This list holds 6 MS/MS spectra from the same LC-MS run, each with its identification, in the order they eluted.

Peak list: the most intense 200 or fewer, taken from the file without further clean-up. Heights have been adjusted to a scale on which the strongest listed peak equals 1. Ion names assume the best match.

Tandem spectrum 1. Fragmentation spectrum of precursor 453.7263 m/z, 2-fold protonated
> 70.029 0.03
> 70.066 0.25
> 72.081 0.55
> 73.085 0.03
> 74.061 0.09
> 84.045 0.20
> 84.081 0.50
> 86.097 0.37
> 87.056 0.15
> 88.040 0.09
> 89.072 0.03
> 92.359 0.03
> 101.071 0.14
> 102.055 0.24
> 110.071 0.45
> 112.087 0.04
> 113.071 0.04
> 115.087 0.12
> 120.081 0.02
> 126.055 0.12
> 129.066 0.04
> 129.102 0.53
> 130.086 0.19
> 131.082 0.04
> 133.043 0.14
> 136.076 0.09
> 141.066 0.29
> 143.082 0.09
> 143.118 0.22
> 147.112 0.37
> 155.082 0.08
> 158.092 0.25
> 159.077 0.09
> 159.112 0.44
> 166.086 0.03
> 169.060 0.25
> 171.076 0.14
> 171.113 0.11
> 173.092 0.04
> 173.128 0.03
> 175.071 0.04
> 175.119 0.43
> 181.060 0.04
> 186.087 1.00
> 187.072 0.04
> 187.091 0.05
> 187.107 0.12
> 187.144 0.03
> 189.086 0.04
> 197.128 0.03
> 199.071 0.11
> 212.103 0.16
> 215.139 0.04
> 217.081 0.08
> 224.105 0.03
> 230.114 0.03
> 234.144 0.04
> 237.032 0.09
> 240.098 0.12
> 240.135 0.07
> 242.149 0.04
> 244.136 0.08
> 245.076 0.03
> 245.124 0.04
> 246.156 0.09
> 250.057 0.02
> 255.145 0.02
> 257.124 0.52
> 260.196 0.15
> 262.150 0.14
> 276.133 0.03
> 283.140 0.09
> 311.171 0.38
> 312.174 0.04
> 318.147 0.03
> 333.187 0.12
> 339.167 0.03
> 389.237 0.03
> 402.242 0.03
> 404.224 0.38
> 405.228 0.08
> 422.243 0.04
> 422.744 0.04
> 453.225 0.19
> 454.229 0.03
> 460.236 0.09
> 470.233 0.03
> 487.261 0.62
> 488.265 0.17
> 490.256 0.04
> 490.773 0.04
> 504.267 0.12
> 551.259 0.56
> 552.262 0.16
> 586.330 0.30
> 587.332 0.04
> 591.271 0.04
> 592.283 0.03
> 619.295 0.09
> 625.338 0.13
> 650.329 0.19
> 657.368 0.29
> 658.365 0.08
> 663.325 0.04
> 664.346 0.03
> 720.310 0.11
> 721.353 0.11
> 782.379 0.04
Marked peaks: 72.081 imm. V, 73.085 imm. V isotope, 87.056 imm. N, 112.087 imm. R-17, 158.092 a2, 169.060 b2-17, 175.119 y1, 186.087 b2, 187.091 b2 isotope, 212.103 int(AAS-18), 230.114 int(AAS), 240.098 b3-17, 244.136 y5-64^2, 245.124 y2-17, 257.124 b3, 262.150 y2, 276.133 y5^2, 318.147 int(AVM[Oxidation]), 333.187 y3, 339.167 b4-17, 404.224 y4, 405.228 y4 isotope, 487.261 y5-64, 488.265 y5-64 isotope, 551.259 y5, 552.262 y5 isotope, 586.330 y6-64, 587.332 y6-64 isotope, 650.329 y6, 657.368 y7-64
Putative IDs:
#1 ANAVM[Oxidation]AASR (very strong, 99%)

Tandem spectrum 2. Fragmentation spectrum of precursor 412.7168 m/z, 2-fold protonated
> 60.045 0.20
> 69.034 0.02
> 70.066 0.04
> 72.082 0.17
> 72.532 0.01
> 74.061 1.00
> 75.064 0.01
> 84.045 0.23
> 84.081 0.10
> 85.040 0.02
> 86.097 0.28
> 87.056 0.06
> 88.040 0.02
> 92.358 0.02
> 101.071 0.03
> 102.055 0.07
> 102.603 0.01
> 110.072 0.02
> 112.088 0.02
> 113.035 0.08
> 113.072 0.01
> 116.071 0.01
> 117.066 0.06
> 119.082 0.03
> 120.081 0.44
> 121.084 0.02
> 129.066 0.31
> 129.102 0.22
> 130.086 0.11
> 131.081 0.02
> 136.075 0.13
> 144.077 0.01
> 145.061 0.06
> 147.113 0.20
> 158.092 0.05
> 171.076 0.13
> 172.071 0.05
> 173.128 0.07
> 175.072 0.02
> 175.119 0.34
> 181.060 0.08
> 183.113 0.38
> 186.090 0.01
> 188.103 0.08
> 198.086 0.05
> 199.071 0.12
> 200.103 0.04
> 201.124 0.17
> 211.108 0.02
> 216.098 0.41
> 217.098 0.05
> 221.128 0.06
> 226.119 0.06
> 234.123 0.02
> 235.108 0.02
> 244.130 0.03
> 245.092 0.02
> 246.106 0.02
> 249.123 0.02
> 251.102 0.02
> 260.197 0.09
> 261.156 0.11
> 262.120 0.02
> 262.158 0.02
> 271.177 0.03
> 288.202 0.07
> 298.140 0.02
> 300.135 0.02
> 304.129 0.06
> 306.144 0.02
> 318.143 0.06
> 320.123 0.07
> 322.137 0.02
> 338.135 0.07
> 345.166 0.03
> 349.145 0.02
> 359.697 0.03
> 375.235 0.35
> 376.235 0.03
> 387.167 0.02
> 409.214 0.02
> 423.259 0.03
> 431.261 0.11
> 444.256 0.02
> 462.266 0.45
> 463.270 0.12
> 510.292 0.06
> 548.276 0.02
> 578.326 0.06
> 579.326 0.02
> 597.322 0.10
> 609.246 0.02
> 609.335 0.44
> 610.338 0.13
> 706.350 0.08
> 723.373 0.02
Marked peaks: 60.045 imm. S, 74.061 a1, 75.064 a1 isotope, 86.097 imm. L/I, 87.056 imm. N, 112.088 imm. R-17, 120.081 imm. F, 121.084 imm. F isotope, 158.092 y1-17, 173.128 int(SI-28), 175.072 int(SS), 175.119 y1, 183.113 int(SI-18), 188.103 a2, 198.086 b2-18, 199.071 b2-17, 201.124 int(SI), 216.098 b2, 217.098 int(FS-18), 234.123 int(NF-28), 235.108 int(FS), 262.120 int(NF), 271.177 y2-17, 288.202 y2, 304.129 int(FSS-18), 322.137 int(FSS), 375.235 y3, 376.235 y3 isotope, 444.256 y4-18, 462.266 y4, 463.270 y4 isotope, 609.335 y5, 610.338 y5 isotope, 706.350 y6-17, 723.373 y6
Putative IDs:
#1 TNFSSIR (very strong, 99%)

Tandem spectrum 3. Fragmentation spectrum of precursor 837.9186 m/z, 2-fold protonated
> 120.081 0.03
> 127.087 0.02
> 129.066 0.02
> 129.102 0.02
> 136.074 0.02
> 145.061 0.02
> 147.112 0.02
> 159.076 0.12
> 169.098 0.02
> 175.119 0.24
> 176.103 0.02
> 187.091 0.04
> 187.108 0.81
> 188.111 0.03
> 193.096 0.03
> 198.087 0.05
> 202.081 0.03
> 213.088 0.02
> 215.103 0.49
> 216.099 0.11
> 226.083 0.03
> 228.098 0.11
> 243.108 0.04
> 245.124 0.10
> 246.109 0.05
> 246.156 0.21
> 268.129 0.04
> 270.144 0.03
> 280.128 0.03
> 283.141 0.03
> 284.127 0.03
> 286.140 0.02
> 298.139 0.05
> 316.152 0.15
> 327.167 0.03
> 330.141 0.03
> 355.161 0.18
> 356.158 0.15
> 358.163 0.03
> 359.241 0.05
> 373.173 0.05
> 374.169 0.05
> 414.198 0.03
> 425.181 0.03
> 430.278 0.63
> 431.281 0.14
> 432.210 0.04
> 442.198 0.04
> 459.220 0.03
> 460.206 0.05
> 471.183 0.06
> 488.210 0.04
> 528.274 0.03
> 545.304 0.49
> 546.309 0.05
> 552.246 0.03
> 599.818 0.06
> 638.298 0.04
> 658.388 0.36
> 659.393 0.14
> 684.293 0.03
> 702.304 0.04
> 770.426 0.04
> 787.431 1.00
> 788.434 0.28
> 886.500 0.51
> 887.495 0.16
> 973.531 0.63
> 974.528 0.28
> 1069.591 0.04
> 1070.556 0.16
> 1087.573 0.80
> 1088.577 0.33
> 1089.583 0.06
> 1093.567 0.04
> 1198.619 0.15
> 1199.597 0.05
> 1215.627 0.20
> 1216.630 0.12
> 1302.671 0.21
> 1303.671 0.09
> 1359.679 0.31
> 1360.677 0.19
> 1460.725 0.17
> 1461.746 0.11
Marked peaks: 145.061 int(GS), 159.076 int(TG), 175.119 y1, 187.108 a2, 188.111 a2 isotope, 198.087 int(SQ-18), 202.081 int(NS), 215.103 b2, 216.099 int(SQ), 228.098 int(TGS-18), 243.108 int(QN), 246.109 int(TGS), 246.156 y2, 298.139 b3-18, 316.152 b3, 330.141 int(SQN), 355.161 b4-18, 358.163 int(EID), 359.241 y3, 373.173 b4, 374.169 int(TGSQ), 430.278 y4, 431.281 y4 isotope, 432.210 a5, 442.198 b5-18, 460.206 b5, 528.274 y5-17, 545.304 y5, 546.309 y5 isotope, 658.388 y6, 659.393 y6 isotope, 684.293 b7-18, 702.304 b7, 787.431 y7, 788.434 y7 isotope, 886.500 y8, 973.531 y9, 974.528 y9 isotope, 1070.556 y10-17, 1087.573 y10, 1088.577 y10 isotope, 1089.583 y10 2nd isotope, 1215.627 y11, 1216.630 y11 isotope, 1302.671 y12, 1303.671 y12 isotope, 1359.679 y13, 1360.677 y13 isotope, 1460.725 y14
Putative IDs:
#1 DVTGSQNSVEIDALAR (very strong, 99%)

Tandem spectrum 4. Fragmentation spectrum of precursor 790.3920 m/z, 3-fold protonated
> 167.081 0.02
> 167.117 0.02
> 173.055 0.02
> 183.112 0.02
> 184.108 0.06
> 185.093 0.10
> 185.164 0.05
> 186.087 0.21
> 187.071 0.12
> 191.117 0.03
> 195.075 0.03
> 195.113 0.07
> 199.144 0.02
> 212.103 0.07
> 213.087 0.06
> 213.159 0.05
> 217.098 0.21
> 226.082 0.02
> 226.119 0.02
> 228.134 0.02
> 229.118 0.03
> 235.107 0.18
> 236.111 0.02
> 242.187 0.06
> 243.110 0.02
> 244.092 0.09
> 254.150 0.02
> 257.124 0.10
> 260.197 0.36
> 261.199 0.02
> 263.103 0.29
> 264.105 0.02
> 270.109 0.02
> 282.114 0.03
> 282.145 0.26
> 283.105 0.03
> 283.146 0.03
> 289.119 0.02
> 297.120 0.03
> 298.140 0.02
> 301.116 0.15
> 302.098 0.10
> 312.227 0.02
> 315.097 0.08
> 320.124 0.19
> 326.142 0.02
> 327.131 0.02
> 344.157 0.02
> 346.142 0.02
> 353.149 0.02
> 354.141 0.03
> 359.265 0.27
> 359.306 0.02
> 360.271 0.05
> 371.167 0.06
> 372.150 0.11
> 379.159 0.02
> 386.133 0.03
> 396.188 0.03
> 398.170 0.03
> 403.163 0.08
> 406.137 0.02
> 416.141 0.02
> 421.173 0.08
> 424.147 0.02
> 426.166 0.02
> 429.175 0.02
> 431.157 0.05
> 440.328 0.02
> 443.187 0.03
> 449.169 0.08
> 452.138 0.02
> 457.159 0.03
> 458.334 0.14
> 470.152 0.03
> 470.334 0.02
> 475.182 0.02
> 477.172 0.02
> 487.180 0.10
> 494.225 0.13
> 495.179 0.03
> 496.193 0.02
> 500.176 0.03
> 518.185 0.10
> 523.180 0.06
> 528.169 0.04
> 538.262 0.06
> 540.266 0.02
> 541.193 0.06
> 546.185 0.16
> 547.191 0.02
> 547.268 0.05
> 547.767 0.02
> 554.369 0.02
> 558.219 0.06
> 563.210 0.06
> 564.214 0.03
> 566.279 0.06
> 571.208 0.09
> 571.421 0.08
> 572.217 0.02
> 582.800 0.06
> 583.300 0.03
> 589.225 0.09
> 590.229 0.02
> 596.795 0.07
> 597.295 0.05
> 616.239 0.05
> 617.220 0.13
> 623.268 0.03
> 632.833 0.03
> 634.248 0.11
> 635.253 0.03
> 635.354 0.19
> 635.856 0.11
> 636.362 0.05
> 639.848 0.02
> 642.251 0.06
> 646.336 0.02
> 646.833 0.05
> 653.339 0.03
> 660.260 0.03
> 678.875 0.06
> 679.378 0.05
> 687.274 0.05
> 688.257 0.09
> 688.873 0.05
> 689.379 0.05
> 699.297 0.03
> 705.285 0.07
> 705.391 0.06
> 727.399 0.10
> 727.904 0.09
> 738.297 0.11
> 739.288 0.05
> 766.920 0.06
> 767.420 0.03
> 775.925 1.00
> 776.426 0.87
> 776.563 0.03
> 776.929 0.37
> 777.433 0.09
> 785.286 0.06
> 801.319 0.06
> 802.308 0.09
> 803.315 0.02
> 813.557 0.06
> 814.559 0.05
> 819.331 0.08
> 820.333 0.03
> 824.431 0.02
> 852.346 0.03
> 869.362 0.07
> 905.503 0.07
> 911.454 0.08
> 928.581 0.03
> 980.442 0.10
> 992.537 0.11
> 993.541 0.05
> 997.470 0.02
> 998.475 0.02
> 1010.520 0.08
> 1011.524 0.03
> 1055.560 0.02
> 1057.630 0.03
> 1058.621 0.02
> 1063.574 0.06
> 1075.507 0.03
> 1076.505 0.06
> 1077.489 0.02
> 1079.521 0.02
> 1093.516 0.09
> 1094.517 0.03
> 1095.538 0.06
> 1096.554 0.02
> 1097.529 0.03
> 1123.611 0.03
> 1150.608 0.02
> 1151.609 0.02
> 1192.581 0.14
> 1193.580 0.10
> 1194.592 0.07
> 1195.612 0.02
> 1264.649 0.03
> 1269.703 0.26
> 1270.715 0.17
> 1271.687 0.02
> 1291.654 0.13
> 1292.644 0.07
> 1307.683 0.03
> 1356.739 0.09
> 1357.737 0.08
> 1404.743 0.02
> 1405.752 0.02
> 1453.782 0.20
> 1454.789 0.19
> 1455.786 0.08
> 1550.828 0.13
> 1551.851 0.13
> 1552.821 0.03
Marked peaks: 167.081 int(PS-18), 167.117 int(PP-28), 173.055 int(DG), 184.108 int(NP-28), 185.093 int(PS), 185.164 int(LV-28), 186.087 int(NA), 187.071 int(GE), 195.113 int(PP), 199.144 int(VV), 212.103 int(NP), 213.087 int(PD), 213.159 int(LV), 226.082 int(EN-18), 235.107 a2, 236.111 a2 isotope, 242.187 y2-18, 244.092 int(EN), 257.124 int(NAA), 260.197 y2, 261.199 y2 isotope, 263.103 b2, 264.105 b2 isotope, 282.145 int(PPS), 283.105 int(GEN-18), 283.146 int(PPS) isotope, 301.116 int(GEN), 302.098 int(DGE), 312.227 int(LVV), 320.124 b3, 359.265 y3, 360.271 y3 isotope, 371.167 int(NAAN), 372.150 int(GENA), 396.188 int(NPPS), 416.141 int(DGEN), 421.173 a4, 431.157 b4-18, 449.169 b4, 457.159 int(PDED), 458.334 y4, 494.225 int(PPSPD), 546.185 b5-17, 547.191 b5-17 isotope, 563.210 b5, 564.214 b5 isotope, 571.421 y5, 616.239 b6-18, 617.220 b6-17, 623.268 int(PPSPDE), 634.248 b6, 635.253 b6 isotope, 635.354 y11^2, 635.856 y11^2 isotope, 636.362 y11^2 2nd isotope, 678.875 y12^2, 679.378 y12^2 isotope, 687.274 b7-18, 688.257 b7-17, 699.297 int(PDEDNK), 705.285 b7, 727.399 y13^2, 727.904 y13^2 isotope, 766.920 y14-18^2, 767.420 y14-18^2 isotope, 775.925 y14^2, 776.426 y14^2 isotope, 776.929 y14^2 2nd isotope, 777.433 y14^2 3rd isotope, 801.319 b8-18, 802.308 b8-17, 803.315 b8-17 isotope, 813.557 y7, 814.559 y7 isotope, 819.331 b8, 820.333 b8 isotope, 824.431 y15-17^2, 928.581 y8, 1057.630 y9, 1269.703 y11, 1270.715 y11 isotope, 1356.739 y12, 1357.737 y12 isotope, 1453.782 y13, 1454.789 y13 isotope, 1455.786 y13 2nd isotope
Putative IDs:
#1 FDGENAANPPSPDEDNKLVVLK (very strong, 99%)

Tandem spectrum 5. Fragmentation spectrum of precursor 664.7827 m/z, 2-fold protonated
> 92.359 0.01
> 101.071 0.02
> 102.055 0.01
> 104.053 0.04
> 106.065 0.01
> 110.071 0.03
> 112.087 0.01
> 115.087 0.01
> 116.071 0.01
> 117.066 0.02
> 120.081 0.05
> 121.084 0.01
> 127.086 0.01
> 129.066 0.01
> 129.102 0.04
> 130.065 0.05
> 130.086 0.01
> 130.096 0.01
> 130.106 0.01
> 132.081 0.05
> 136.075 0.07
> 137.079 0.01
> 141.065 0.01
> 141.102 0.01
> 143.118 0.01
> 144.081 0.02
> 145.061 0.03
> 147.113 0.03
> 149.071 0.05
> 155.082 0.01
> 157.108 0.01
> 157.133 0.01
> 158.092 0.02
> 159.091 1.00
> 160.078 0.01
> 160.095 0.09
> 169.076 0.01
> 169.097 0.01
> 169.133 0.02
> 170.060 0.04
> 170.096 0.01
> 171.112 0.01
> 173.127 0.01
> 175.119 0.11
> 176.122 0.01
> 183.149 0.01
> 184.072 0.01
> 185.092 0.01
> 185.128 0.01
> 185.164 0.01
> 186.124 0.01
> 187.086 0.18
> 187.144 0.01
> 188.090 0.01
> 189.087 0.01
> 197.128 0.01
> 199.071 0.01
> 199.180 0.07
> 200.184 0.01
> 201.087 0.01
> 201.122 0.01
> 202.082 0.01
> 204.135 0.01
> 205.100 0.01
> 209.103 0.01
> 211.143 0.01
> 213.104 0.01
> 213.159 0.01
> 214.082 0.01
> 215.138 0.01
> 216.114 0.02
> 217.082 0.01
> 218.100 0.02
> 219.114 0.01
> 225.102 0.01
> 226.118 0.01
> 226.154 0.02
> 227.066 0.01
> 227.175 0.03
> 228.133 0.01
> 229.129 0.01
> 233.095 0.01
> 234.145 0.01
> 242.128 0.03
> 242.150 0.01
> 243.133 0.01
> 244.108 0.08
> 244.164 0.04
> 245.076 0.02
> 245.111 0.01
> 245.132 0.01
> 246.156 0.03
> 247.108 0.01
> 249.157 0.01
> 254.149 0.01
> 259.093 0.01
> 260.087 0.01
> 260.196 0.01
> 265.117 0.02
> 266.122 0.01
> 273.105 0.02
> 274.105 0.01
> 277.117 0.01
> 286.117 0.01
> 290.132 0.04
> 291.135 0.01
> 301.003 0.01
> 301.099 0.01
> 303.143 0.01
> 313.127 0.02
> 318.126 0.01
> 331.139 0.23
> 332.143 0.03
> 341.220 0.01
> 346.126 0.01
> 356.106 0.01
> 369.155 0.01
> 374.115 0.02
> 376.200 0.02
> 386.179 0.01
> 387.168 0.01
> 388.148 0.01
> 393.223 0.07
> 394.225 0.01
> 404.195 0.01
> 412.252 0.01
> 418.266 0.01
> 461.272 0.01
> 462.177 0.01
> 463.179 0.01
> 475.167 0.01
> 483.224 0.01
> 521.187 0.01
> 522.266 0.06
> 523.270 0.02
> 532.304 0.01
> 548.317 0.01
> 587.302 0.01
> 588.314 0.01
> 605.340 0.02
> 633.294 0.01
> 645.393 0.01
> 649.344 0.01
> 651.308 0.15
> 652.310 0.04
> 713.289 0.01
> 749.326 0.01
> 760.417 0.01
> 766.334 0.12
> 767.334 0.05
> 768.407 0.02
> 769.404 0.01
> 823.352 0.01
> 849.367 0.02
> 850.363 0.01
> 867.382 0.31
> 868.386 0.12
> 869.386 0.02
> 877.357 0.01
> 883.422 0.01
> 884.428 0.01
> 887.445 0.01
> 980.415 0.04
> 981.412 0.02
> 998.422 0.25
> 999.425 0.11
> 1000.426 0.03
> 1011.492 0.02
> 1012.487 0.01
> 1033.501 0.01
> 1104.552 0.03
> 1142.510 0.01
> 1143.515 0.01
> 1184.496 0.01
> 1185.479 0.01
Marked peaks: 102.055 imm. E, 104.053 imm. M, 112.087 imm. R-17, 117.066 a2, 120.081 imm. F, 121.084 imm. F isotope, 145.061 b2, 157.108 y1-18, 158.092 y1-17, 159.091 imm. W, 160.095 imm. W isotope, 175.119 y1, 176.122 y1 isotope, 189.087 int(TD-28), 199.071 int(TD-18), 205.100 int(MT-28), 216.114 int(GW-28), 217.082 int(TD), 219.114 int(FA), 227.066 int(DE-18), 229.129 y2-17, 233.095 int(MT), 244.108 int(GW), 245.076 int(DE), 245.111 int(GW) isotope, 246.156 y2, 259.093 int(EE), 277.117 int(EF), 290.132 int(WM-28), 291.135 int(WM-28) isotope, 303.143 a3, 313.127 b3-18, 318.126 int(WM), 331.139 b3, 332.143 b3 isotope, 346.126 int(TDE), 356.106 int(DEE-18), 374.115 int(DEE), 376.200 y3-17, 393.223 y3, 394.225 y3 isotope, 462.177 b4, 463.179 b4 isotope, 475.167 int(TDEE), 521.187 int(DEEF), 522.266 y4, 523.270 y4 isotope, 633.294 y5-18, 651.308 y5, 652.310 y5 isotope, 766.334 y6, 767.334 y6 isotope, 849.367 y7-18, 850.363 y7-18 isotope, 867.382 y7, 868.386 y7 isotope, 869.386 y7 2nd isotope, 980.415 y8-18, 981.412 y8-18 isotope, 998.422 y8, 999.425 y8 isotope, 1000.426 y8 2nd isotope, 1184.496 y9
Putative IDs:
#1 SGWMTDEEFAR (very strong, 99%)

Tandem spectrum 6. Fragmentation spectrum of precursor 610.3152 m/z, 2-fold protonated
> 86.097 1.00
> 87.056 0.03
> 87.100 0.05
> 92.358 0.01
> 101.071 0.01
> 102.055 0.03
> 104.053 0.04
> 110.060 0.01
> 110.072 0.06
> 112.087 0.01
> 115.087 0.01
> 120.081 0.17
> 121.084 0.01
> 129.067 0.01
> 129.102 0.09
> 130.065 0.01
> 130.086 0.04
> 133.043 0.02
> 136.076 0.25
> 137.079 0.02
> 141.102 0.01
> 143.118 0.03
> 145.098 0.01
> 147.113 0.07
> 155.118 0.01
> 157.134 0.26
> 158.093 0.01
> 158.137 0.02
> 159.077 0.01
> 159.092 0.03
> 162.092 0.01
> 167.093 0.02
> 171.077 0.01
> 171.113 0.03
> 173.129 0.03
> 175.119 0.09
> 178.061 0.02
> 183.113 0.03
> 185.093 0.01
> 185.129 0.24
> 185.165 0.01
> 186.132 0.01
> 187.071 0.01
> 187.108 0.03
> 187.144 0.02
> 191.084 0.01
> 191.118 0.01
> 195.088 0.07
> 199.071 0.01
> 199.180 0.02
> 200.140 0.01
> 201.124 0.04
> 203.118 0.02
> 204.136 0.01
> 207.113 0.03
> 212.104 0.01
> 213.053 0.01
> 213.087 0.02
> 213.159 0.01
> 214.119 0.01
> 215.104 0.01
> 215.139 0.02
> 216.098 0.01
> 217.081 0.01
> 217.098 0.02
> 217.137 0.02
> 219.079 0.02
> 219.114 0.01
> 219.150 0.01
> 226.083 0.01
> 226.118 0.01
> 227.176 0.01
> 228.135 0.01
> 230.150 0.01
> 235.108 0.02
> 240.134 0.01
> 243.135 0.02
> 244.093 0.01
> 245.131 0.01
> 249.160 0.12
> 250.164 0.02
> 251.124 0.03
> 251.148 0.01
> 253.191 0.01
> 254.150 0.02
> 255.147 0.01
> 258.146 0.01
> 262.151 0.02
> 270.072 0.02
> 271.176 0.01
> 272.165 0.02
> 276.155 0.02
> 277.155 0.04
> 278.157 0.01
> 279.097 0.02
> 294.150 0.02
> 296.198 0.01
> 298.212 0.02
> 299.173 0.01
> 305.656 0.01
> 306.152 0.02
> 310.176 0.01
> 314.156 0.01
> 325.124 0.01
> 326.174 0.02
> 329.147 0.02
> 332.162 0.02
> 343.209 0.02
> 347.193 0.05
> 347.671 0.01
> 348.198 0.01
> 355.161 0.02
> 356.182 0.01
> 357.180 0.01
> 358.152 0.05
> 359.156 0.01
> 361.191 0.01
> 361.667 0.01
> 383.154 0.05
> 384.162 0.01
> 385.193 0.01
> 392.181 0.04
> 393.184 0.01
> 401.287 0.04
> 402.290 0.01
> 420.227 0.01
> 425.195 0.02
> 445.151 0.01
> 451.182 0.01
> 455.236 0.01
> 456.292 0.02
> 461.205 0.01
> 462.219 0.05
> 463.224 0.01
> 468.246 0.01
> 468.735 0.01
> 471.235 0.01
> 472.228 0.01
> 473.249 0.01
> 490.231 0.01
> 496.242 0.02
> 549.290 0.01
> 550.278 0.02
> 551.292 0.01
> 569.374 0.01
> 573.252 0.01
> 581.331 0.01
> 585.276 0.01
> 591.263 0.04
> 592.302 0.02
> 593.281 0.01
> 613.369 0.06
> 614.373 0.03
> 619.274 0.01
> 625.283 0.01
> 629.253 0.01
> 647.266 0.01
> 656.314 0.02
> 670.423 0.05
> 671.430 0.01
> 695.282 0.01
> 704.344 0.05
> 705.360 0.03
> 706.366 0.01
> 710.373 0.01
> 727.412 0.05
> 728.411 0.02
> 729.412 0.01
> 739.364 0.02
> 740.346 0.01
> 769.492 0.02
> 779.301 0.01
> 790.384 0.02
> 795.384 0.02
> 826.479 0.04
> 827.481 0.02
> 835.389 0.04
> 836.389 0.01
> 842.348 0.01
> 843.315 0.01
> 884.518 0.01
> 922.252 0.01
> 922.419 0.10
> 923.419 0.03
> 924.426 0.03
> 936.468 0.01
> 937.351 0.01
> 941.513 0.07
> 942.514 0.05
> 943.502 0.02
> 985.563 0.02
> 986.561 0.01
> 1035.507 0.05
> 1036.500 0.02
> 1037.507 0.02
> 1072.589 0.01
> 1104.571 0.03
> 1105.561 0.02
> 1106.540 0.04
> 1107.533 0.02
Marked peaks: 86.097 imm. L/I, 87.100 imm. L/I isotope, 102.055 imm. E, 104.053 imm. M, 129.102 y1-18, 130.086 y1-17, 147.113 y1, 157.134 a2, 158.137 a2 isotope, 159.077 int(DA-28), 173.129 int(LS-28), 183.113 int(LS-18), 185.129 b2, 186.132 b2 isotope, 187.071 int(DA), 191.084 int(SM-28), 201.124 int(LS), 215.139 int(IE-28), 217.137 int(MI-28), 219.079 int(SM), 243.135 int(IE), 245.131 int(MI), 258.146 y2-18, 276.155 y2, 298.212 b3, 314.156 int(LSM-18), 332.162 int(LSM), 347.193 y3, 348.198 y3 isotope, 461.205 int(SMIE), 462.219 y4, 463.224 y4 isotope, 573.252 y5-18, 591.263 y5, 704.344 y6, 835.389 y7, 836.389 y7 isotope, 922.419 y8, 923.419 y8 isotope, 924.426 y8 2nd isotope, 1035.507 y9, 1106.540 y10
Putative IDs:
#1 IALSMIEDAEK (very strong, 99%)
Probably mixed in: IYDVNPDILR [z=2] - 175.119 y1, 277.155 b2, 392.181 b3, 401.287 y3, 613.369 y5, 727.412 y6, 826.479 y7, 1104.571 y9

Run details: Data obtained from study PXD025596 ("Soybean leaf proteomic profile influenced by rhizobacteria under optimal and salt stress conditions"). Source organism: Glycine max. Protease used: trypsin. For these measurements the instrument was Q Exactive HF.